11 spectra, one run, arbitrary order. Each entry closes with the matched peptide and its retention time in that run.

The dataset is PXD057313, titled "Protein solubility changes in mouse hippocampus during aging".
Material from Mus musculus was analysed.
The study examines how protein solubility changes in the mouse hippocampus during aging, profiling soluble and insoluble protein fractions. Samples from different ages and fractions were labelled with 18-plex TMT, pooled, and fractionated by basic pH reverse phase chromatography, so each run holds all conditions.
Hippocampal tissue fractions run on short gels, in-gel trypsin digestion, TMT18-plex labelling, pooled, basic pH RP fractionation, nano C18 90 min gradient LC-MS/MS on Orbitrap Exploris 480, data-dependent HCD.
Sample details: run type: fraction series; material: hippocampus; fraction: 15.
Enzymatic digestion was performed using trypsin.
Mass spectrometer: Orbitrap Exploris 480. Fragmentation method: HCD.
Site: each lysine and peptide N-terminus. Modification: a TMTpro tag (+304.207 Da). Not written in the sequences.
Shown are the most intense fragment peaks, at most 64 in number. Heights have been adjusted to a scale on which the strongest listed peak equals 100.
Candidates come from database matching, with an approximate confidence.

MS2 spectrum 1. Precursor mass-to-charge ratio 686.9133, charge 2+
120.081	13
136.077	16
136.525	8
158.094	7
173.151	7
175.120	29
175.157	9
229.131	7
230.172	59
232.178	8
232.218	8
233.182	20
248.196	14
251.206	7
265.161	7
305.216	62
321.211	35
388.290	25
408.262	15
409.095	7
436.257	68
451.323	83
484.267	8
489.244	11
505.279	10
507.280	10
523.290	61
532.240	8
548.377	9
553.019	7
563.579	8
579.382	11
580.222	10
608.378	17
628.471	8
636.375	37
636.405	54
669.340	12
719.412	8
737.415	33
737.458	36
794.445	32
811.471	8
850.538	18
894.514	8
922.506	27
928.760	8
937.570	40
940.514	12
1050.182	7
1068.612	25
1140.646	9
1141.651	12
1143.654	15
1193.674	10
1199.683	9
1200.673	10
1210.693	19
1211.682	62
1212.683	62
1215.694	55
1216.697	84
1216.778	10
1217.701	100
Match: MSLTGQK, probability 0.99
Fragment ions: 451.323: y1; 579.382: y2; 636.405: y3; 737.458: y4; 850.538: y5; 937.570: y6; 436.257: b1; 523.290: b2; 636.375: b3; 794.445: b5; 922.506: b6; 505.279: b2-H2O; 719.412: b4-H2O; 408.262: a1; 608.378: a3; 894.514: a6; 305.216: tag ion
Retention time: 81.9 min

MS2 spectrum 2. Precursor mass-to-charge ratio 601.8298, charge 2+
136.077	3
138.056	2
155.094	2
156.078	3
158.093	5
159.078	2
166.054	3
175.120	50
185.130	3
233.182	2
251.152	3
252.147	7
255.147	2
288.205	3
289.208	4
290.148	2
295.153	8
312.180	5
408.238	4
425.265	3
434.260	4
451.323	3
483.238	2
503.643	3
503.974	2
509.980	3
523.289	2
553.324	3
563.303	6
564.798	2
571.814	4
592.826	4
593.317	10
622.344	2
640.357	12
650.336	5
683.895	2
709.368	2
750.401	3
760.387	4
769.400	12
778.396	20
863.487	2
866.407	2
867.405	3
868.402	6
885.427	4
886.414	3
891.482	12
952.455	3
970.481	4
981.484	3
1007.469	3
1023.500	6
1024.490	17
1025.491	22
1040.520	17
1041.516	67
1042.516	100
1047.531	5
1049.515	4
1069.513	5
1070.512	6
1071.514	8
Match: EESQLHR, probability 0.99
Fragment ions: 175.120: y1; 312.180: y2; 425.265: y3; 553.324: y4; 640.357: y5; 769.400: y6; 434.260: b1; 563.303: b2; 650.336: b3; 778.396: b4; 891.482: b5; 158.093: y1-NH3; 295.153: y2-NH3; 408.238: y3-NH3; 760.387: b4-H2O; 622.344: a3; 750.401: a4; 863.487: a5; 592.826: precursor-H2O^2+; 593.317: precursor-NH3^2+
Retention time: 12.9 min

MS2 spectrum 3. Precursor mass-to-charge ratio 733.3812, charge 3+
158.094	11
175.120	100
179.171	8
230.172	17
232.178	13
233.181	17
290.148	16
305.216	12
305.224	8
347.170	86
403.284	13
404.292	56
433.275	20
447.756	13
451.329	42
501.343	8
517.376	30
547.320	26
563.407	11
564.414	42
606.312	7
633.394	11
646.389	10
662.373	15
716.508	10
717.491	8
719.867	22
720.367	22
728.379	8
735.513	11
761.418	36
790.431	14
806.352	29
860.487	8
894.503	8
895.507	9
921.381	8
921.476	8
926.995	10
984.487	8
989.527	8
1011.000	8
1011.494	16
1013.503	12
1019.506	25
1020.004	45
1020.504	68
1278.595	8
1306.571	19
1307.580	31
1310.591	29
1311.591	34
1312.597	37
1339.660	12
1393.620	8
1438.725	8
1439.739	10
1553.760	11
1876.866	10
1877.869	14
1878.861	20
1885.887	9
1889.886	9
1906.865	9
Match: QNVDVEAEDKDGDR, probability 0.99
Fragment ions: 175.120: y1; 290.148: y2; 347.170: y3; 894.503: y5; 447.756: y5^2+; 433.275: b1; 547.320: b2; 646.389: b3; 761.418: b4; 860.487: b5; 989.527: b6; 158.094: y1-NH3; 305.216: tag ion
Retention time: 55.6 min

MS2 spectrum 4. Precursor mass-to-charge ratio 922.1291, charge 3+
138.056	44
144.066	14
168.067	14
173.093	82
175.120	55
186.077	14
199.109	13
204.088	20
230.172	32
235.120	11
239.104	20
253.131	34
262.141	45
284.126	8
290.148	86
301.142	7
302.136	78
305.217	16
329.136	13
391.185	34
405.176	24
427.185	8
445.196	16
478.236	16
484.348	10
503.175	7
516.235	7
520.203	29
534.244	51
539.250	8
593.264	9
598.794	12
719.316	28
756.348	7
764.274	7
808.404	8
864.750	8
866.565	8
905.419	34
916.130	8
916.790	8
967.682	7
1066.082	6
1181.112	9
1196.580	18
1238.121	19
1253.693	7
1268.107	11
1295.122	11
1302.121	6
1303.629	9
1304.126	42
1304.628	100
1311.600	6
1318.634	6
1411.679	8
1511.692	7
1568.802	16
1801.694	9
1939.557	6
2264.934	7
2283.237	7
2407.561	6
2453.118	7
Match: KEEEEAEDKEDDDDR, probability 0.99
Fragment ions: 175.120: y1; 290.148: y2; 405.176: y3; 520.203: y4; 764.274: y6; 1196.580: y7; 598.794: y7^2+; 1311.600: y8; 1511.692: y10; 756.348: y10^2+; 866.565: b2; 1253.693: b5; 1568.802: b8; 1238.121: b13^2+; 503.175: y4-NH3; 916.130: precursor-H2O^3+; 305.217: tag ion
Retention time: 56.4 min

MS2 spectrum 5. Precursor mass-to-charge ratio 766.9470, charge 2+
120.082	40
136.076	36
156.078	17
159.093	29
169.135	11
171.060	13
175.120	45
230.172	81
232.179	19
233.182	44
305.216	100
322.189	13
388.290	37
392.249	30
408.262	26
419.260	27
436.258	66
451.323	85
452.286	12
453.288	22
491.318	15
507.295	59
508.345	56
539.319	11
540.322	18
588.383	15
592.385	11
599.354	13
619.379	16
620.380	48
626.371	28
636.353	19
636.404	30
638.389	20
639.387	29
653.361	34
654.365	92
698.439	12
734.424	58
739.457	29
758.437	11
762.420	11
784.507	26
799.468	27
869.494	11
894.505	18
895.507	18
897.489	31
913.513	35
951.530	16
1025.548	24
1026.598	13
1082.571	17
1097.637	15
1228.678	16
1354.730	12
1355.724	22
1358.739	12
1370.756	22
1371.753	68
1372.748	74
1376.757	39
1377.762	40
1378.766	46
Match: MALNYQGK, probability 0.99
Fragment ions: 451.323: y1; 508.345: y2; 636.404: y3; 799.468: y4; 913.513: y5; 1026.598: y6; 1097.637: y7; 436.258: b1; 507.295: b2; 620.380: b3; 734.424: b4; 897.489: b5; 1025.548: b6; 1082.571: b7; 491.318: y2-NH3; 619.379: y3-NH3; 408.262: a1; 592.385: a3; 869.494: a5; 758.437: precursor-NH3^2+; 136.076: imm(Y); 305.216: tag ion
Retention time: 88.0 min

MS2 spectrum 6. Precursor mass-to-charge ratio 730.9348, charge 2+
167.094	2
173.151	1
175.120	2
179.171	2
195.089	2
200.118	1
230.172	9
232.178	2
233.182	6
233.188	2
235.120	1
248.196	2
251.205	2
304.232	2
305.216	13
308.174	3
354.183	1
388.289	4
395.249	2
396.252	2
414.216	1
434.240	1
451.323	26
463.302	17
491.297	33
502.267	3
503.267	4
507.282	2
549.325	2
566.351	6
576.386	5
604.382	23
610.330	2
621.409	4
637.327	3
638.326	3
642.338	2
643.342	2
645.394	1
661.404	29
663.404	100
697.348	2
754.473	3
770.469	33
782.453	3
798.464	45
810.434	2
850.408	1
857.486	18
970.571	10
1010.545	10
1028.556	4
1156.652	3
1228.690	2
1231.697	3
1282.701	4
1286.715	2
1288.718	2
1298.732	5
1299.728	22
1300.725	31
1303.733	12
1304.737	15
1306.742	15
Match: WLGHPDK, probability 0.99
Fragment ions: 451.323: y1; 566.351: y2; 663.404: y3; 857.486: y5; 970.571: y6; 491.297: b1; 604.382: b2; 661.404: b3; 798.464: b4; 1010.545: b6; 549.325: y2-NH3; 645.394: y3-H2O; 782.453: y4-H2O; 463.302: a1; 576.386: a2; 770.469: a4; 167.094: int GH-CO; 195.089: int GH; 235.120: int HP; 308.174: int LGH; 305.216: tag ion
Retention time: 72.4 min

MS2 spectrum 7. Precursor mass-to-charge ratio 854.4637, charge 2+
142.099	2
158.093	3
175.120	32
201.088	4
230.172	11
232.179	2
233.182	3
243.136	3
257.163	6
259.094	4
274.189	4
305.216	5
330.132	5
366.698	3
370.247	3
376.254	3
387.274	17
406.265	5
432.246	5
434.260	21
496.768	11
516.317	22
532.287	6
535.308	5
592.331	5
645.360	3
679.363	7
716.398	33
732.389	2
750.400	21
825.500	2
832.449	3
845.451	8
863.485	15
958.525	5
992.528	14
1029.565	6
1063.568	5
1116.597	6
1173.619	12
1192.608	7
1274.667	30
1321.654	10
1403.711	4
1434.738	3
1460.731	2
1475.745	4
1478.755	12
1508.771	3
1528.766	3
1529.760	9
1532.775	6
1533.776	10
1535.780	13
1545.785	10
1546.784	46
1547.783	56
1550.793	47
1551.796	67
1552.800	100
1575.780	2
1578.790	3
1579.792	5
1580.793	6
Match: ETGSAIEAEELVR, probability 0.99
Fragment ions: 175.120: y1; 274.189: y2; 387.274: y3; 516.317: y4; 645.360: y5; 716.398: y6; 958.525: y8; 1029.565: y9; 1116.597: y10; 1173.619: y11; 1274.667: y12; 434.260: b1; 535.308: b2; 592.331: b3; 679.363: b4; 750.400: b5; 863.485: b6; 992.528: b7; 1063.568: b8; 1192.608: b9; 1321.654: b10; 1434.738: b11; 158.093: y1-NH3; 257.163: y2-NH3; 370.247: y3-NH3; 732.389: b5-H2O; 406.265: a1; 201.088: int EA; 243.136: int IE; 259.094: int EE; 330.132: int EAE; 305.216: tag ion
Retention time: 89.5 min

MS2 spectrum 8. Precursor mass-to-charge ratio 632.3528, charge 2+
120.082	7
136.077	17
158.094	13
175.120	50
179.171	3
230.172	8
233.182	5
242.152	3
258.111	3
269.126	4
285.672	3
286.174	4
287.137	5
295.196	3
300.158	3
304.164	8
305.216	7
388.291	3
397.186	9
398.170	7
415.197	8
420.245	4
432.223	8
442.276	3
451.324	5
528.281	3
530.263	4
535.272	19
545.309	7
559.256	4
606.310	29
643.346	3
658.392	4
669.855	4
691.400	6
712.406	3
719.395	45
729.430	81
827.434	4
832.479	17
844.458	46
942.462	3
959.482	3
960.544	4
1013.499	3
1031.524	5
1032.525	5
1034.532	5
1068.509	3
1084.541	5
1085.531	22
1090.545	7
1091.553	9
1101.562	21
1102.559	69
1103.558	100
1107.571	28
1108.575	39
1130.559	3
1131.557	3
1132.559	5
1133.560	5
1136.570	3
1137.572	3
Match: DDALIQER, probability 0.99
Fragment ions: 175.120: y1; 304.164: y2; 432.223: y3; 545.309: y4; 658.392: y5; 729.430: y6; 844.458: y7; 420.245: b1; 535.272: b2; 606.310: b3; 719.395: b4; 832.479: b5; 960.544: b6; 158.094: y1-NH3; 287.137: y2-NH3; 415.197: y3-NH3; 528.281: y4-NH3; 712.406: y6-NH3; 827.434: y7-NH3; 691.400: a4; 242.152: int IQ; 258.111: int QE; 300.158: int DAL; 305.216: tag ion
Retention time: 58.1 min

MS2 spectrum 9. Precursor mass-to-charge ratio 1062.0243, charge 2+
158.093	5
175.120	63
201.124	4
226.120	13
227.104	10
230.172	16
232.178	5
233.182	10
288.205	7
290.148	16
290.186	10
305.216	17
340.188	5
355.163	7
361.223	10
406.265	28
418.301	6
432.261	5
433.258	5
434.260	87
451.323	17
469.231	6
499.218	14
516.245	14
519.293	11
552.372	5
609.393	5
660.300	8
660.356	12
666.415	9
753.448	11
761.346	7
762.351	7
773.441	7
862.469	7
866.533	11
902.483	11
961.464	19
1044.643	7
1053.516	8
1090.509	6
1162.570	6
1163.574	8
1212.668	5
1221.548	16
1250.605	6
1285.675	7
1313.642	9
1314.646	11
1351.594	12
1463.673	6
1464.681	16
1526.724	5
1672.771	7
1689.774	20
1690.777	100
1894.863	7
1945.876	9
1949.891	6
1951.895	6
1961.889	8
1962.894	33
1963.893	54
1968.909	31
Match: EPELEMESLTGSPEDR, probability 0.90
Fragment ions: 175.120: y1; 290.148: y2; 516.245: y4; 660.300: y6; 761.346: y7; 961.464: y9; 1090.509: y10; 1221.548: y11; 1463.673: y13; 1689.774: y15; 434.260: b1; 660.356: b3; 773.441: b4; 902.483: b5; 1162.570: b7; 158.093: y1-NH3; 499.218: y4-NH3; 406.265: a1; 340.188: int PEL; 469.231: int PELE; 305.216: tag ion; 1163.574: b7 isotope
Retention time: 90.9 min

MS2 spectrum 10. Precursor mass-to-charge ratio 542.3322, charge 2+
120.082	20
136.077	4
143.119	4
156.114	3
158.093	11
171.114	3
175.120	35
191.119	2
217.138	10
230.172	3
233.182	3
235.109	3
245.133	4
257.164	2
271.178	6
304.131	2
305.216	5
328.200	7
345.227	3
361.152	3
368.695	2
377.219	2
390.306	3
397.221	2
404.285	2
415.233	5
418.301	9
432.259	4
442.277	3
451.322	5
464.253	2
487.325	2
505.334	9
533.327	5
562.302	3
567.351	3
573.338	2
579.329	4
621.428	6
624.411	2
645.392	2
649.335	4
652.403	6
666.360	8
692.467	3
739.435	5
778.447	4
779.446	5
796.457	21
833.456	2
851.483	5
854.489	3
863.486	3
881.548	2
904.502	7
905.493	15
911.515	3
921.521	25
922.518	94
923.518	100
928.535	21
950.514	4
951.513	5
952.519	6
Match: LSFSGLR, probability 0.99
Fragment ions: 175.120: y1; 345.227: y3; 432.259: y4; 579.329: y5; 666.360: y6; 418.301: b1; 505.334: b2; 652.403: b3; 739.435: b4; 796.457: b5; 158.093: y1-NH3; 271.178: y2-NH3; 328.200: y3-NH3; 415.233: y4-NH3; 562.302: y5-NH3; 649.335: y6-NH3; 487.325: b2-H2O; 778.447: b5-H2O; 390.306: a1; 624.411: a3; 533.327: precursor-H2O^2+; 120.082: imm(F); 305.216: tag ion
Retention time: 90.0 min

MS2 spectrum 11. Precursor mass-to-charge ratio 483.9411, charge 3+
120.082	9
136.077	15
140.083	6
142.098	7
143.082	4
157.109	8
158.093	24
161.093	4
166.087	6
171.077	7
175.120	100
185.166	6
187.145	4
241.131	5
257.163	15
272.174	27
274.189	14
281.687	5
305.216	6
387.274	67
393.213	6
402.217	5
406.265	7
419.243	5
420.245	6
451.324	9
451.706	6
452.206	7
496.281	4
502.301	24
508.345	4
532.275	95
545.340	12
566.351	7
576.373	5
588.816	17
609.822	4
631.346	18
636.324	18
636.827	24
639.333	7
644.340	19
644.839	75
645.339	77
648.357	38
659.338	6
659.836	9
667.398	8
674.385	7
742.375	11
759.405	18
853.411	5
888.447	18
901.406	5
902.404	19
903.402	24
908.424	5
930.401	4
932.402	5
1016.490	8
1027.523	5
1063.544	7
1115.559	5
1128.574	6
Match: TREQEDIVR, probability 0.99
Fragment ions: 175.120: y1; 274.189: y2; 387.274: y3; 502.301: y4; 631.346: y5; 759.405: y6; 888.447: y7; 406.265: b1; 281.687: b2^2+; 1063.544: b6; 532.275: b6^2+; 588.816: b7^2+; 157.109: y1-H2O; 158.093: y1-NH3; 257.163: y2-NH3; 742.375: y6-NH3; 1027.523: y8-NH3; 545.340: b2-NH3; 674.385: b3-NH3; 305.216: tag ion
Retention time: 23.3 min